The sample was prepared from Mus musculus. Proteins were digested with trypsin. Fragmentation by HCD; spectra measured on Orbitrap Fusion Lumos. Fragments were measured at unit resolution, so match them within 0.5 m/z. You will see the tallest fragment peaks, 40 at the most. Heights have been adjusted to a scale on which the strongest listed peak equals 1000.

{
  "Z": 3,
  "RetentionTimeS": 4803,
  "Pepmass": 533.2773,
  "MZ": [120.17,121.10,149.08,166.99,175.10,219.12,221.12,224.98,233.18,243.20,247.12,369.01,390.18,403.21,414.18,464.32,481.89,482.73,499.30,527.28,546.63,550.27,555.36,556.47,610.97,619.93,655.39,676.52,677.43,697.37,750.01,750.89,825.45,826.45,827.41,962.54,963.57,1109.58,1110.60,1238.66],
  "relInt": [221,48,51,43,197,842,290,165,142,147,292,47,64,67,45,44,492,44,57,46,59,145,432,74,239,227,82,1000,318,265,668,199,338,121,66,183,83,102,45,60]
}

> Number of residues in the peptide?
12 residues in total.

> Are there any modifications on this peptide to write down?
Negative.

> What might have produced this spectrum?
VFLEFHQFFLDR (very strong, 99%)

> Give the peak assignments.
676.52,y10^2+
219.12,a2
750.01,y11^2+
481.89,y7^2+
555.36,y8^2+
825.45,y6
247.12,b2
697.37,y5
610.97,y9-H2O^2+
619.93,y9^2+
120.17,imm F
175.10,y1
962.54,y7
550.27,y4
826.45,y6 isotope
1109.58,y8
963.57,y7 isotope
403.21,y3
1238.66,y9
527.28,p-H2O^3+
1110.60,y8 isotope

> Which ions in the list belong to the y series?
y1, y3, y4, y5, y6, y7, y8, y9, y10 and y11.